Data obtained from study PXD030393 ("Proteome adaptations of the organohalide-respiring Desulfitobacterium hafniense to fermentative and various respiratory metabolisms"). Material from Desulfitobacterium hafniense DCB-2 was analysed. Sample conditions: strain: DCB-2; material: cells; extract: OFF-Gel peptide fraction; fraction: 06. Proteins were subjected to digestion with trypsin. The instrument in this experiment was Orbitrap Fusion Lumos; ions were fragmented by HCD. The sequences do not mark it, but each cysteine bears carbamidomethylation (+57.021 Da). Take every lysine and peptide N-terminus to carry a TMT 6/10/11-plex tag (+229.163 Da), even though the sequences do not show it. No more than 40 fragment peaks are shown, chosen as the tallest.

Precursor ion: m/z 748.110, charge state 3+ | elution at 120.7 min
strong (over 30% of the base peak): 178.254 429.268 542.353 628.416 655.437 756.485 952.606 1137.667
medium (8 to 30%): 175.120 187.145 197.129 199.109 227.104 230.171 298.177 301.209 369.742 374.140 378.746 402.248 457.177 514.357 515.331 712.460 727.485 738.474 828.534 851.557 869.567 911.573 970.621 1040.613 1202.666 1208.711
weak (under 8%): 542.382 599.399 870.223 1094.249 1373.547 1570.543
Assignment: AQLLTLTAPEM(ox)TVLLGGLR
Posterior probability: 99%
Competing matches: none
Mods: oxidation on M11
Elemental formula: C97[13C]4H177N24[15N]O29S
Monoisotopic mass: 2241.2969 Da
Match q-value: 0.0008
Organism: Desulfitobacterium hafniense
Neutral mass: 2241.308 Da
Stretches of unproven order: A8-M11, G16-L18
Annotation: 175.120 -> y1; 199.109 -> PE-CO internal; 227.104 -> PE internal; 230.171 -> cleaved tag; 301.209 -> b1; 374.140 -> PEM(ox) internal; 402.248 -> y4; 429.268 -> b2; 514.357 -> a3; 515.331 -> y5; 542.353 -> b3; 628.416 -> y6; 655.437 -> b4; 727.485 -> y7; 738.474 -> b5-H2O; 756.485 -> b5; 828.534 -> y8; 851.557 -> b6-H2O; 869.567 -> b6; 911.573 -> y9-CH4SO; 952.606 -> b7-H2O; 970.621 -> b7; 1040.613 -> y10-CH4SO; 1137.667 -> y11-CH4SO; 1208.711 -> y12-CH4SO